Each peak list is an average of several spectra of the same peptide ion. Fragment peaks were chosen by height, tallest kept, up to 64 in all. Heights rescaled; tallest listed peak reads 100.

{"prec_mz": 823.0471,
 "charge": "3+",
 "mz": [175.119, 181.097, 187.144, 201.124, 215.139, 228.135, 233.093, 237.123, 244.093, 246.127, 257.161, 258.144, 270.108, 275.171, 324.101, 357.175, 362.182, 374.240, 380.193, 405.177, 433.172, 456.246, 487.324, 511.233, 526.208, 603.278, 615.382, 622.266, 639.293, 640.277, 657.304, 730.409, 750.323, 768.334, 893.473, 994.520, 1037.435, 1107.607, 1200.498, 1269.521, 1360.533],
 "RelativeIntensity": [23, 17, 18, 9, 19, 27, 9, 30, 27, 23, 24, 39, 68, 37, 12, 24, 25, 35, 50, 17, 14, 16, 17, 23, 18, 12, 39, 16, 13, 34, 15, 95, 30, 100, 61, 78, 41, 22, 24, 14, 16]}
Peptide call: ELHMEQPGDYC(cam)ITYN(deam)GALVQK
Certainty: very high, 99%
Other possibilities: none close
Calculated monoisotopic mass: 2466.1195 Da
Cleavages seen: 14 of 20
Ion assignments: [(275.171, "y2+"), (374.240, "y3+"), (487.324, "y4+"), (615.382, "y6+"), (730.409, "y7+"), (893.473, "y8+"), (994.520, "y9+"), (1107.607, "y10+"), (380.193, "b3+"), (511.233, "b4+"), (640.277, "b5+"), (768.334, "b6+"), (1037.435, "b9+"), (1200.498, "b10+"), (1360.533, "b11+"), (257.161, "y2-H2O+"), (258.144, "y2-NH3+"), (362.182, "b3-H2O+"), (622.266, "b5-H2O+"), (750.323, "b6-H2O+"), (215.139, "a2+"), (228.135, "internal VQ"), (244.093, "internal N(deam)GA"), (270.108, "internal PGD"), (324.101, "internal YC(cam)"), (357.175, "internal N(deam)GAL"), (433.172, "internal PGDY"), (526.208, "internal HMEQ")]

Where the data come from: The analysed material came from Escherichia coli. Fragmentation used: HCD.